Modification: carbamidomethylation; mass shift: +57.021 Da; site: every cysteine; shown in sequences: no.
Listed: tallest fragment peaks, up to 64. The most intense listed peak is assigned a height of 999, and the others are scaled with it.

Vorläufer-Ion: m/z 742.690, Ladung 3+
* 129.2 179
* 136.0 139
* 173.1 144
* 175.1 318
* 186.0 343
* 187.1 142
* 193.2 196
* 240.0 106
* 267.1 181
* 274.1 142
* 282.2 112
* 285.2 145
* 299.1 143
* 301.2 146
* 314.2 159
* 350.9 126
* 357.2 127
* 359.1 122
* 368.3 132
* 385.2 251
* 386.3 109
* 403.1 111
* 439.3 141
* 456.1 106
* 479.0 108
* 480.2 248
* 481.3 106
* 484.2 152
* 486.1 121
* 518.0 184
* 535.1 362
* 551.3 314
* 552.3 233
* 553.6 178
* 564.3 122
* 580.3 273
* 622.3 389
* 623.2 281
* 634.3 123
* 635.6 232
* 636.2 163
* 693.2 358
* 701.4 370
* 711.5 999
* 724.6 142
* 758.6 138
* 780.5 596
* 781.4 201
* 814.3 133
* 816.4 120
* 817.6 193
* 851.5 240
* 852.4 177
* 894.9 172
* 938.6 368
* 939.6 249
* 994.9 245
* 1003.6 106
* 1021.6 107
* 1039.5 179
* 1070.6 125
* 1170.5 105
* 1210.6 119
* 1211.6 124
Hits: {"GQQAVLCASTGNTSASAAAYAAR": "confident"}
Modified residues: only the fixed ones
Elemental formula: C90H148N30O34S
Bond coverage: 14 of 22
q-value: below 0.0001
Protein match: Threonine synthase (thrC, A0R220)
Position in protein: 84-106
Organism: Mycolicibacterium smegmatis
Neutral mass: 2225.048 Da
Order not shown by the fragments: G1-Q2, L6-T10, G11-N12, Y20-A22
Matched peaks: 136.0 = Y immonium; 175.1 = y1+; 186.0 = b2+; 299.1 = y3-H2O+ or b6++; 314.2 = b3+; 357.2 = a4+; 385.2 = b4+; 480.2 = y4+; 481.3 = y4+ M+1; 484.2 = b5+; 551.3 = y5+; 580.3 = b6-NH3+; 622.3 = y6+; 693.2 = y7+; 758.6 = b16-H2O++; 780.5 = y8+; 781.4 = y8+ M+1; 851.5 = y9+; 938.6 = y10+; 939.6 = y10+ M+1; 1039.5 = y11+; 1210.6 = y13+

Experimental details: The biological material was derived from Mycolicibacterium smegmatis. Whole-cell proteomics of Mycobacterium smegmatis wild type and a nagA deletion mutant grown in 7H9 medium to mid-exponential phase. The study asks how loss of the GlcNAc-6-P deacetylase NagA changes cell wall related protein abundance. Protein digestion was performed with trypsin. Run on Orbitrap Fusion. Fragment tolerance: 0.5 m/z.